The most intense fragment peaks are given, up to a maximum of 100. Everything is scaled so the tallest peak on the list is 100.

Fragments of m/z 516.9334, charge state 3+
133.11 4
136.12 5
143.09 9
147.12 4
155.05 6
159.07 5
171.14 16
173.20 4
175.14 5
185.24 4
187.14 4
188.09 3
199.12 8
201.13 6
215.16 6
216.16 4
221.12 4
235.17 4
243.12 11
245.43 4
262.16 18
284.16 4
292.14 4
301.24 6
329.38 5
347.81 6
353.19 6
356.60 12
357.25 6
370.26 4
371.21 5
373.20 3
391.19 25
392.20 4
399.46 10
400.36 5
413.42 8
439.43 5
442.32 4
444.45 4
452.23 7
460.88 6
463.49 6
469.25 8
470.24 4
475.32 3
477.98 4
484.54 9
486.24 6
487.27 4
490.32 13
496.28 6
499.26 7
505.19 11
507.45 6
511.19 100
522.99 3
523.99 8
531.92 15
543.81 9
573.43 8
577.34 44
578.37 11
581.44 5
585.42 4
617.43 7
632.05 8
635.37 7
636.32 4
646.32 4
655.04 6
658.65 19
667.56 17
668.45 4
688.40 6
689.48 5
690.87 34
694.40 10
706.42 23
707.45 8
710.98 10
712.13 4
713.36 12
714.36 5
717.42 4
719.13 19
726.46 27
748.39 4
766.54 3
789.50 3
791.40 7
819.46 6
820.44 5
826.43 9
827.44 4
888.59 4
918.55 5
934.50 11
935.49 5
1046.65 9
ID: QSATVKDIESVESR
Assignment confidence: 99%
Modified residues: none
Theoretical neutral mass: 1547.7791 Da
Precursor mass error: -0.5 ppm
Share of listed intensity explained: 45%
Bond coverage: 13 of 13
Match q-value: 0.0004
Protein: Phospho-2-dehydro-3-deoxyheptonate aldolase (Ccel_2071, B8I3Y3)
Stretches of unproven order: none
Assigned peaks:
| m/z | ion |
|---|---|
| 175.14 | y1 |
| 262.16 | y2 |
| 391.19 | y3 |
| 490.32 | y4 |
| 577.34 | y5 |
| 706.42 | y6 |
| 819.46 | y7 |
| 934.50 | y8 |
| 531.92 | y9 2+ |
| 581.44 | y10 2+ |
| 632.05 | y11 2+ |
| 667.56 | y12 2+ |
| 710.98 | y13 2+ |
| 373.20 | y3-H2O |
| 199.12 | b2-NH3 |
| 370.26 | b4-H2O |
| 371.21 | b4-NH3 |
| 469.25 | b5-H2O |
| 713.36 | b7-NH3 |
| 826.43 | b8-NH3 |
| 413.42 | b8-H2O 2+ |
| 511.19 | parent-H2O 3+ |
| 392.20 | y3 isotope |
| 578.37 | y5 isotope |
| 707.45 | y6 isotope |
| 714.36 | b7-NH3 isotope |
| 827.44 | b8-NH3 isotope |
| 935.49 | y8 isotope |

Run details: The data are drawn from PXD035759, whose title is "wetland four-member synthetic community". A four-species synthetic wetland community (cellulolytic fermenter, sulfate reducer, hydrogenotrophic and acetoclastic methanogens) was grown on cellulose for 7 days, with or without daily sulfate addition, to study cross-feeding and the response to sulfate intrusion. Proteins were digested with trypsin. Instrument = LTQ Orbitrap Elite; fragmentation = HCD. Fragment tolerance: 0.5 m/z.